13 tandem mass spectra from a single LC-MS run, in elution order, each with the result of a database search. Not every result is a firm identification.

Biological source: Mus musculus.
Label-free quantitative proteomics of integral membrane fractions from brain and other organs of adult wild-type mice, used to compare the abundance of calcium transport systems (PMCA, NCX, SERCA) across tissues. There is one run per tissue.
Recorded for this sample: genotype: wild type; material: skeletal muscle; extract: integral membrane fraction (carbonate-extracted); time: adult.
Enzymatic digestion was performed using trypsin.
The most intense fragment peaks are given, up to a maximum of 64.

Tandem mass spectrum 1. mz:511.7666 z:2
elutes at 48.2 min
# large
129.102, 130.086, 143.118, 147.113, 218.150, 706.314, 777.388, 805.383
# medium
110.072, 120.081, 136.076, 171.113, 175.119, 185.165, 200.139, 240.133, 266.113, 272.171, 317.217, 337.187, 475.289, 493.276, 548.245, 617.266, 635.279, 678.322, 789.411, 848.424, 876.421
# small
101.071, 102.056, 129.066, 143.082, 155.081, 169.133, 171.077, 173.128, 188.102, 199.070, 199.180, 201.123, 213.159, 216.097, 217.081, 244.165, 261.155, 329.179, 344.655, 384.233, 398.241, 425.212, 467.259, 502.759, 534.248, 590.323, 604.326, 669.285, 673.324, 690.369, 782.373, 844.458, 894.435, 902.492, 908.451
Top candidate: [Formyl]-RTFDSAVAK
Certainty: 70%
Next best: RT[Formyl]FDSAVAK, probability 15%
Too few site-determining ions to place the modification firmly.
Neutral mass: 1021.519 Da
Fragment annotation under the best match: y1-18 129.102, b6 706.314, internal AV-28 143.118, y1 147.113, y2 218.150, b7 805.383, a7 777.388, y1-17 130.086, b8 876.421, b4 548.245, a8 848.424, b5 635.279, y2-18 200.139, a6 678.322, internal AV 171.113, F immonium 120.081, b4-17(2+) 266.113, y5 475.289, y3 317.217, b5-18 617.266, internal SAVA 329.179, y2-17 201.123, p-18(2+) 502.759, b6-18(2+) 344.655

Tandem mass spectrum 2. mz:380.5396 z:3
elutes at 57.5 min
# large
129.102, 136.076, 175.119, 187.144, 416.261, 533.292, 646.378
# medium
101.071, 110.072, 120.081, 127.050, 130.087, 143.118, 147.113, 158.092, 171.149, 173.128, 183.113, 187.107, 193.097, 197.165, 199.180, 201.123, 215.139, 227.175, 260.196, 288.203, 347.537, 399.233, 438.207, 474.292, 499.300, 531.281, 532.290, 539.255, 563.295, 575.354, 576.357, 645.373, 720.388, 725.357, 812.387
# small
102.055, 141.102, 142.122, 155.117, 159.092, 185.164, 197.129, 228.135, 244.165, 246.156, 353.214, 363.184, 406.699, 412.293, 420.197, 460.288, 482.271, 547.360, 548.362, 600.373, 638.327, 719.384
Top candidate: TILSSVTHN[Ammonia-loss]GK
Certainty: 65%
Neutral mass: 1138.597 Da
Fragment annotation: a2 187.144, y1-18 129.102, y8 812.387, y5 539.255, y7 725.357, y1 147.113, y4 438.207, H immonium 110.072, b2 215.139, y2-17 187.107, y1-17 130.087, b2-18 197.129, y8(2+) 406.699, y6 638.327, y4-18 420.197, y7(2+) 363.184

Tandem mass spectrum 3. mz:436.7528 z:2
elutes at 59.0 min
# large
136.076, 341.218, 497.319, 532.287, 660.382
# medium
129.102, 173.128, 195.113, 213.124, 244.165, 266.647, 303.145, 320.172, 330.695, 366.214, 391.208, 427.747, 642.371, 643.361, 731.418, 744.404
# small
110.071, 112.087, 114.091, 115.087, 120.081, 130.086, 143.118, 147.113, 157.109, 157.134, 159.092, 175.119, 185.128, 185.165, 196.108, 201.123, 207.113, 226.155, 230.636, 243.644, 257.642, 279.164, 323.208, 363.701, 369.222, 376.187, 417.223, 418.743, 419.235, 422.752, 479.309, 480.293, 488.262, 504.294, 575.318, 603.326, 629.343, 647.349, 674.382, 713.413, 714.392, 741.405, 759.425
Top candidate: [Formyl]-LAYRPPK
Certainty: 85%
Modified residues: formylation on the N-terminus
Calculated monoisotopic mass: 871.4916 Da
Backbone bonds with an ion: 6 of 6
Neutral mass: 871.491 Da
Fragment annotation: y5 660.382, b4 532.287, Y immonium 136.076, y3 341.218, y4 497.319, y6(2+) 366.214, b2-18 195.113, y6 731.418, y5(2+) 330.695, y2 244.165, p-18(2+) 427.747, internal YR 320.172, b2 213.124, y1-18 129.102, b4(2+) 266.647, internal AYR 391.208, y5-17 643.361, a1 114.091, y1 147.113, y4-18 479.309, b5 629.343, y3-18 323.208, y4-17 480.293, y2-18 226.155, a4 504.294, R-17 immonium 112.087, b4-18(2+) 257.642, y1-17 130.086, internal AYRP 488.262, a2 185.128, internal YRP 417.223, b6(2+) 363.701, y6-17 714.392, b3 376.187

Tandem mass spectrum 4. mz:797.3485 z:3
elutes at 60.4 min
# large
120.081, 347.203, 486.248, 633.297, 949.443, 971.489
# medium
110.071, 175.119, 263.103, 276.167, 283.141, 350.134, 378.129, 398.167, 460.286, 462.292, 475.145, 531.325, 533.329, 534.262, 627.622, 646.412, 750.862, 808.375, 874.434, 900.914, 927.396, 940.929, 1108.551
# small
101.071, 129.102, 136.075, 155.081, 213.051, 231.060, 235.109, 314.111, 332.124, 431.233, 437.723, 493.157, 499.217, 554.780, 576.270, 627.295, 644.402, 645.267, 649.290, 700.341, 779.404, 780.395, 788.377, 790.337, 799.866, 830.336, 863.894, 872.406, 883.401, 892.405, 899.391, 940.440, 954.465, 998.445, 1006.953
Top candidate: [Formyl]-SDFDPGQDTYQHPPKDSSGQR
Certainty: 70%
Next best: S[Formyl]DFDPGQDTYQHPPKDSSGQR, probability 15%
Too few site-determining ions to place the modification firmly.
Neutral mass: 2389.024 Da
Fragment annotation under the best match: F immonium 120.081, y17(2+) 949.443, y9 971.489, y9(2+) 486.248, y16(2+) 900.914, y14(2+) 808.375, y13(2+) 750.862, internal DF 263.103, b3 378.129, y5 534.262, internal DPGQ 398.167, y17-17(2+) 940.929, y8 874.434, a3 350.134, y1 175.119, b4-18 475.145, y10 1108.551, internal PGQ 283.141, H immonium 110.071, y17-18(2+) 940.440, y15(2+) 872.406, y15-17(2+) 863.894, y18(2+) 1006.953, y10(2+) 554.780, y12(2+) 700.341, b2-18 213.051, internal PG 155.081, y8(2+) 437.723, y6 649.290, y16-17(2+) 892.405, internal DF-28 235.109, b2 231.060, Q immonium 101.071, y14-17(2+) 799.866, Y immonium 136.075, y18-17(2+) 998.445, y9-17 954.465, internal PGQDT 499.217, b4 493.157

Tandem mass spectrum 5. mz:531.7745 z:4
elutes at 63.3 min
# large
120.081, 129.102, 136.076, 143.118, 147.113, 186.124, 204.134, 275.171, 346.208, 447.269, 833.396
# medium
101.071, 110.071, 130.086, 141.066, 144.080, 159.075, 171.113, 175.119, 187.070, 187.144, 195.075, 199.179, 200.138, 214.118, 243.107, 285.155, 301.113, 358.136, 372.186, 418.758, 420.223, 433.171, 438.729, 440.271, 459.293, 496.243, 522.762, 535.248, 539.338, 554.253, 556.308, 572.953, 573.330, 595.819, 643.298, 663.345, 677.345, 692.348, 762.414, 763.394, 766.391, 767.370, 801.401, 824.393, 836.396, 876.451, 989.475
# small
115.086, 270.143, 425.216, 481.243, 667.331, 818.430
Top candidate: AVNQDKKN[Deamidated]M[Oxidation]LFSGTNIAAGK
Certainty: 65%
Next best: AVN[Deamidated]QDKKNM[Oxidation]LFSGTNIAAGK, probability 10%; AVNQ[Deamidated]DKKNM[Oxidation]LFSGTNIAAGK, probability 10%
Too few site-determining ions to place the modification firmly.
Neutral mass: 2123.069 Da
Fragment annotation under the best match: y4 346.208, a2 143.118, y3 275.171, y1-18 129.102, y2 204.134, F immonium 120.081, y1 147.113, y2-18 186.124, b15(2+) 833.396, b2 171.113, y1-17 130.086, y5 459.293, y6 573.330, y9-17 801.401, internal NQ 243.107, internal QDK 372.186, b14-18(2+) 767.370, internal GT 159.075, b3 285.155, internal NQD 358.136, Q immonium 101.071, internal VN 214.118, internal GT-18 141.066, b15-18(2+) 824.393, y6-17 556.308, y9 818.430

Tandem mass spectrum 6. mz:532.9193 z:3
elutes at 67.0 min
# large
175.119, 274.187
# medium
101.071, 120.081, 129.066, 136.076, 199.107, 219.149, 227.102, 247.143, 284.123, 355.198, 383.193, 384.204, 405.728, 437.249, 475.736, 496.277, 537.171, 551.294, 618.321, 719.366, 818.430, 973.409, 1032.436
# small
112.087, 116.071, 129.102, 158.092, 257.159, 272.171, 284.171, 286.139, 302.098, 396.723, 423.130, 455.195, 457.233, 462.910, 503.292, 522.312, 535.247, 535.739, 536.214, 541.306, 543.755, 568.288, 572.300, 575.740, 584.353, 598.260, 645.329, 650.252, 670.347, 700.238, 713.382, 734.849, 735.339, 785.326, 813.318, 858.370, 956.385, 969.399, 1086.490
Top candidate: GAPEGVIDRC[Trioxidation]NYVR
Certainty: 85%
Modified residues: trioxidation on C10
Calculated monoisotopic mass: 1595.7362 Da
Backbone bonds with an ion: 7 of 13
Neutral mass: 1595.736 Da
Fragment annotation: y1 175.119, y2 274.187, y4 551.294, y3 437.249, internal PE 227.102, a2 101.071, internal PE-28 199.107, Y immonium 136.076, internal PEGV 383.193, internal PEG 284.123, b2 129.066, y7 973.409, internal PEGVI 496.277, internal DRC[Trioxidation]N 537.171, y1-17 158.092, y8 1086.490, R-17 immonium 112.087, y8-17(2+) 535.247, y7-17 956.385, y8(2+) 543.755, y2-17 257.159, internal IDRC[Trioxidation] 536.214, internal EGV 286.139, y12(2+) 734.849, internal DRC[Trioxidation] 423.130

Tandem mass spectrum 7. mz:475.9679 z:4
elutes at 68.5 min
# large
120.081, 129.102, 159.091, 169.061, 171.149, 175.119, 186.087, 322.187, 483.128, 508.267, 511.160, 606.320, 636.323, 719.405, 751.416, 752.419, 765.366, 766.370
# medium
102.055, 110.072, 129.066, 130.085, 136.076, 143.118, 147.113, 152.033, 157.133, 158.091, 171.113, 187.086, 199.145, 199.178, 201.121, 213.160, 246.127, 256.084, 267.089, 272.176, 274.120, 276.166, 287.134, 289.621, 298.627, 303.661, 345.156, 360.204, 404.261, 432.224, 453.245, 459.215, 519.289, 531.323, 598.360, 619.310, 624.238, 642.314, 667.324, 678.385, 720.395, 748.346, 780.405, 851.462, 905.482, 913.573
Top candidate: M[Oxidation]HED[Dehydrated]INEEWISDKTR
Certainty: 65%
Next best: M[Oxidation]HE[Dehydrated]DINEEWISDKTR, probability 20%
Too few site-determining ions to place the modification firmly.
Neutral mass: 1899.842 Da
Fragment annotation under the best match: y5 606.320, y1 175.119, b4 511.160, W immonium 159.091, y6 719.405, E immonium 102.055, y7(2+) 453.245, y3 404.261, y2 276.166, b4(2+) 256.084, b2-18 267.089, y6(2+) 360.204, y4 519.289, y7 905.482, H immonium 110.072, b5 624.238, y5(2+) 303.661, y1-17 158.091

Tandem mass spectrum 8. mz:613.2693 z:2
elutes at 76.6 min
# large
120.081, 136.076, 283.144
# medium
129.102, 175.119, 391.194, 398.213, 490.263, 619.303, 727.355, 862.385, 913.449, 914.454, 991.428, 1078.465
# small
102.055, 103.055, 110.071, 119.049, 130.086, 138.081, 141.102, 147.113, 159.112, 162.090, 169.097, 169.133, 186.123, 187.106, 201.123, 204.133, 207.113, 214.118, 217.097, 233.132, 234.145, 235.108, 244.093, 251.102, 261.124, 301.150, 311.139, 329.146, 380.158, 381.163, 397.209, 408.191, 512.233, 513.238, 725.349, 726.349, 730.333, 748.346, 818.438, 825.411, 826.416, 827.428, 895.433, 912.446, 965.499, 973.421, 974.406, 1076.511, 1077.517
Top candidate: FSENEEVTDR
Certainty: 99%
Modified residues: none
Calculated monoisotopic mass: 1224.5259 Da
Backbone bonds with an ion: 8 of 9
Neutral mass: 1224.524 Da
Fragment annotation: F immonium 120.081, y1 175.119, y7 862.385, y9 1078.465, y8 991.428, y5 619.303, y3 391.194, y4 490.263, a2 207.113, y6 748.346, y5-18(2+) 301.150, b2 235.108, b2-18 217.097, E immonium 102.055, y8-18 973.421, y8-17 974.406, y6-18 730.333

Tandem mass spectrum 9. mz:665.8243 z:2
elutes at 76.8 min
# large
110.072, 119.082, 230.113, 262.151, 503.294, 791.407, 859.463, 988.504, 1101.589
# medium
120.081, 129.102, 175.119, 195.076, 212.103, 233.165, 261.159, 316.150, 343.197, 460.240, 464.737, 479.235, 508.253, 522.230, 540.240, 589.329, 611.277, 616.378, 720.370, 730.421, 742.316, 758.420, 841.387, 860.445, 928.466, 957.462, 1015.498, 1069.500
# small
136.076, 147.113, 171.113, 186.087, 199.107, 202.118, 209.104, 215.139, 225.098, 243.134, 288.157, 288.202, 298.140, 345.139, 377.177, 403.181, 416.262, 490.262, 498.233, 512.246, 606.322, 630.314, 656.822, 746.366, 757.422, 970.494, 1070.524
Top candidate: [Formyl]-SSLSHAMVIDSR
Certainty: 45%
Next best: SS[Formyl]LSHAMVIDSR, probability 20%; S[Formyl]SLSHAMVIDSR, probability 20%
Too few site-determining ions to place the modification firmly.
Neutral mass: 1329.634 Da
Fragment annotation under the best match: y2 262.151, y7 791.407, H immonium 110.072, y6 720.370, y1 175.119, y9 1015.498, b6 611.277, y8 928.466, b5 540.240, y8(2+) 464.737, b5-18 522.230, b10 1069.500, b7 742.316, y5 589.329, b3 316.150, b8 841.387, y9(2+) 508.253, y4 490.262, p-18(2+) 656.822, b4 403.181, a3 288.157, b3-18 298.140, y3 377.177, a5 512.246

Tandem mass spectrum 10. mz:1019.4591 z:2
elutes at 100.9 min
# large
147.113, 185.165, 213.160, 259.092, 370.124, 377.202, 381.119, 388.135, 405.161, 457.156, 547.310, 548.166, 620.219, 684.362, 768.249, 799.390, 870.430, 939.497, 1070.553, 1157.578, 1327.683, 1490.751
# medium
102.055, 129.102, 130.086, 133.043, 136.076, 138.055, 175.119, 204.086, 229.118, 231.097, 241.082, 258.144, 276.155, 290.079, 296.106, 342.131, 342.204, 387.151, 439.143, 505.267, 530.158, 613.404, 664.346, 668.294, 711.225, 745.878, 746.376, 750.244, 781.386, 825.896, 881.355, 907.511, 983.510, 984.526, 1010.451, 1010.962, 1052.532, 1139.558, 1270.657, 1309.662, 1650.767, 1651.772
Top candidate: [Formyl]-ETEC[Carbamidomethyl]YGLSSLADHGITEK
Certainty: 90%
Modified residues: formylation on the N-terminus and carbamidomethylation on C4
Calculated monoisotopic mass: 2036.8997 Da
Backbone bonds with an ion: 15 of 17
Neutral mass: 2036.904 Da
Fragment annotation: y11 1157.578, b3 388.135, y13 1327.683, y6 684.362, b3-18 370.124, b4 548.166, y10 1070.553, y8 870.430, b6 768.249, y1 147.113, y5 547.310, b2 259.092, y3 377.202, internal C[Carbamidomethyl]YG 381.119, y14 1490.751, y7 799.390, y1-18 129.102, y9 983.510, Y immonium 136.076, b2-18 241.082, y12 1270.657, C(cam) immonium 133.043, b4-18 530.158, y7-18 781.386, y13(2+) 664.346, a2 231.097, y1-17 130.086, b6-18 750.244, y13-18 1309.662, E immonium 102.055, y14(2+)+i 746.376, y11-18 1139.558, b5 711.225, y15(2+) 825.896, y2 276.155, y2-18 258.144, p-18(2+) 1010.451, y15+i 1651.772, y14(2+) 745.878, internal EC[Carbamidomethyl] 290.079, y15 1650.767, y10-18 1052.532

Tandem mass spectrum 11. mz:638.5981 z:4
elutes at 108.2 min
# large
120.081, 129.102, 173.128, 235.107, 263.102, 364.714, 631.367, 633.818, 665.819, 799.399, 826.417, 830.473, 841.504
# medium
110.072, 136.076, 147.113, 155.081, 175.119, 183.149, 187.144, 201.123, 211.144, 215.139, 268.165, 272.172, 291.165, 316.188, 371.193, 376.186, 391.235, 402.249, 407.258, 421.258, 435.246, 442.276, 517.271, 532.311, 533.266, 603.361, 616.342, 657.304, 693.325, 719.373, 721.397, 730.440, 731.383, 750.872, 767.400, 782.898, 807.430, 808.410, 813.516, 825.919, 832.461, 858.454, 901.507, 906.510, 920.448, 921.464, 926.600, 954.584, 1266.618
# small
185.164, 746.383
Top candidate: [Formyl]-HRIPVPILPGLPM[Oxidation]NNHGNYIVR
Certainty: 30%
Neutral mass: 2550.363 Da
Fragment annotation: b5 631.367, y11(2+) 665.819, y14(2+) 799.399, b7 841.504, y11-64(2+) 633.818, b6(2+) 364.714, y1 175.119, y14-64(2+) 767.400, Y immonium 136.076, y14(3+) 533.266, b5(2+) 316.188, y6 721.397, b8 954.584, b3 435.246, internal LPG 268.165, y13(2+) 750.872, H immonium 110.072, b7(2+) 421.258, y7 858.454, y11-17(2+) 657.304

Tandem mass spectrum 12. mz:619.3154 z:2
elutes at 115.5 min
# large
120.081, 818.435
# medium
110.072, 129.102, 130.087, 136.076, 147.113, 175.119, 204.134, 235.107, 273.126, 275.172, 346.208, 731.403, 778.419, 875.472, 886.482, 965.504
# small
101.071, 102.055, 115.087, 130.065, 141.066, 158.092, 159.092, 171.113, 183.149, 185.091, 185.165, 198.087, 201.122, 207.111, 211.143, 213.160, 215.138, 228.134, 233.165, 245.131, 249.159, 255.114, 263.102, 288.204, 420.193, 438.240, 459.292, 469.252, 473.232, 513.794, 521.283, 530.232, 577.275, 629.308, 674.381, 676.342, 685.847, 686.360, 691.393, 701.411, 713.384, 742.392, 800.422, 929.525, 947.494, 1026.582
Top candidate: SAGGIGVAVSC[Trioxidation]IR
Certainty: 25%
Neutral mass: 1236.616 Da
Fragment annotation: y1 175.119, y9 965.504, y2 288.204, b3-18 198.087, y9-18 947.494, b2-18 141.066, y1-17 158.092

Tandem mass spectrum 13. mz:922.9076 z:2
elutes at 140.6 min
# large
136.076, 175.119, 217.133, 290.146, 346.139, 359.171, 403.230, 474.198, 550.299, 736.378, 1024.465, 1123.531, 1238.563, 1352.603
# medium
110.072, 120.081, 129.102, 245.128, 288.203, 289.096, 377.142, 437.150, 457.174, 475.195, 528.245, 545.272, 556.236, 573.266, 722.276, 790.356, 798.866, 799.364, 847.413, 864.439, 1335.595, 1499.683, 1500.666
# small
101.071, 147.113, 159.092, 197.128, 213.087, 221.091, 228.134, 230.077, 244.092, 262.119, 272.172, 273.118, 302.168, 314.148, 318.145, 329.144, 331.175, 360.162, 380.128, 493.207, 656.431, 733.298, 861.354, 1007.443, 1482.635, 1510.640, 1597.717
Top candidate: [Formyl]-GYPFNDVC[Carbamidomethyl]QWFIDR
Certainty: 90%
Modified residues: formylation on the N-terminus and carbamidomethylation on C8
Calculated monoisotopic mass: 1843.7988 Da
Backbone bonds with an ion: 12 of 13
Neutral mass: 1843.801 Da
Fragment annotation: internal PFND 474.198, y7 1024.465, y1 175.119, internal PF-28 217.133, y4 550.299, y10 1352.603, y2 290.146, b3 346.139, y5 736.378, y8 1123.531, y3 403.230, Y immonium 136.076, internal PFN 359.171, y9 1238.563, internal PF 245.128, F immonium 120.081, y6 864.439, y11 1499.683, b4-18 475.195, internal PFNDV 573.266, y12(2+)+i 799.364, b6 722.276, internal C[Carbamidomethyl]Q 289.096, y12(2+) 798.866, internal FND 377.142, y12-17(2+) 790.356, y6-17 847.413, y11-17 1482.635, y7-17 1007.443, y2-17 273.118, internal NDV 329.144, internal ND 230.077, internal PFNDVC[Carbamidomethyl] 733.298, a2 221.091, Q immonium 101.071, internal FN 262.119, W immonium 159.092, b4 493.207, a3 318.145